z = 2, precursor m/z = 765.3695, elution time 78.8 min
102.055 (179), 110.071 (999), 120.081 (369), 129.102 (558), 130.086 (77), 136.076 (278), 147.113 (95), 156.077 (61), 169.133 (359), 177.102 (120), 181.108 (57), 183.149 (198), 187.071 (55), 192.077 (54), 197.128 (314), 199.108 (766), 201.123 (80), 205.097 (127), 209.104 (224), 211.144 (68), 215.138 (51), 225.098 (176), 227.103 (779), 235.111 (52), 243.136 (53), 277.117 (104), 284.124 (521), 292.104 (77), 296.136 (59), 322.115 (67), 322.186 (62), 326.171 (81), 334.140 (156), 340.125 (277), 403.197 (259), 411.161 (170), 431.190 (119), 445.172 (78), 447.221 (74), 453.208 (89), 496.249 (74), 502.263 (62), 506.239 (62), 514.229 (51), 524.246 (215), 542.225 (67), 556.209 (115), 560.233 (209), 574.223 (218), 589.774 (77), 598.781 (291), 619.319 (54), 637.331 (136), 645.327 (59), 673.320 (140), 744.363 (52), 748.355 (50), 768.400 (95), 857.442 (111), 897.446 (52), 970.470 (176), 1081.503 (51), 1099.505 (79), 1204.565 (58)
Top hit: unknown

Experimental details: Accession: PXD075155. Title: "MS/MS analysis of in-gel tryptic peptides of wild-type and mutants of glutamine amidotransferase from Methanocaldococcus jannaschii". Organism: Methanocaldococcus jannaschii. Recorded for this sample: material: purified recombinant glutamine amidotransferase, in-gel tryptic peptides; genotype: D110N substitution. enzyme=trypsin. Spectra from Q Exactive HF.